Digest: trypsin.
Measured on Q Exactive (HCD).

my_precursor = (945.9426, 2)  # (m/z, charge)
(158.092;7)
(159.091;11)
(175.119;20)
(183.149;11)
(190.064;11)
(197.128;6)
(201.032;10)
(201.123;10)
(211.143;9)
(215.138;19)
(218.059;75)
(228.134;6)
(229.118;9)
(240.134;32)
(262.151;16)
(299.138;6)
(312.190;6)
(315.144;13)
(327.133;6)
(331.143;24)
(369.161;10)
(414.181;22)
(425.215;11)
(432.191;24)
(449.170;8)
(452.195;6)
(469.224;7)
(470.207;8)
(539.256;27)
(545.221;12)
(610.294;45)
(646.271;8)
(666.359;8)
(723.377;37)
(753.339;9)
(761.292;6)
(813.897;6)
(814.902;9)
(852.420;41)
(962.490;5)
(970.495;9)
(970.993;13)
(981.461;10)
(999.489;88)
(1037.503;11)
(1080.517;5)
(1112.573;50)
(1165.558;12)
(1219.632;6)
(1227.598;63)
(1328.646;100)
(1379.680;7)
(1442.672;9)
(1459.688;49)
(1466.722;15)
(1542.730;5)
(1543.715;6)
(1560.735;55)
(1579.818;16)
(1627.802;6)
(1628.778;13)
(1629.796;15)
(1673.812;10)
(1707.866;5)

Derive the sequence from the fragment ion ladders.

The 2+ precursor at m/z 945.9426 corresponds to a neutral mass of 1889.871 Da.

Starting from water plus a proton (19.018), the y series reads from the C-terminus:
y1 175.119: +156.101 = R
y2 262.151: +87.032 = S
y3 425.215: +163.064 = Y
y4 539.256: +114.041 = N
y5 610.294: +71.038 = A
y6 723.377: +113.083 = L/I
y7 852.420: +129.043 = E
y8 999.489: +147.069 = F
y9 1112.573: +113.084 = L/I
y10 1227.598: +115.025 = D
y11 1328.646: +101.048 = T
y12 1459.688: +131.042 = M
y13 1560.735: +101.047 = T
y14 1673.812: +113.077 = L/I
Step from the final y ion to the whole peptide (MH+): 217.07 = possibly C(+57.02) + G

From the N-terminus, the b series, with one proton (1.007) as its origin:
b2 218.059: +217.052 = possibly C(+57.02) + G
b3 331.143: +113.084 = L/I
b4 432.191: +101.048 = T

Sequence with mass gaps: [217.052]LTMTDLFELANYSR. Each L may be isoleucine.

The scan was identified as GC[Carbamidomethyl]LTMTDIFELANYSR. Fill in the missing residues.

217.052: GC[Carbamidomethyl], 217.052 by calculation
Peptide mass: 1889.865 Da (calculated).

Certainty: 0.99
Annotation: 158.092 (y1-NH3), 175.119 (y1), 190.064 (a2), 197.128 (internal-LT-H2O), 201.123 (internal-DI-CO), 215.138 (internal-LT), 218.059 (b2), 229.118 (internal-DI), 262.151 (y2), 331.143 (b3), 414.181 (b4-H2O), 425.215 (y3), 432.191 (b4), 449.170 (internal-TMTD), 539.256 (y4), 545.221 (b5-H2O), 610.294 (y5), 646.271 (b6-H2O), 723.377 (y6), 761.292 (b7-H2O), 852.420 (y7), 999.489 (y8), 1112.573 (y9), 1227.598 (y10), 1328.646 (y11), 1442.672 (y12-NH3), 1459.688 (y12), 1542.730 (y13-H2O), 1543.715 (y13-NH3), 1560.735 (y13), 1673.812 (y14)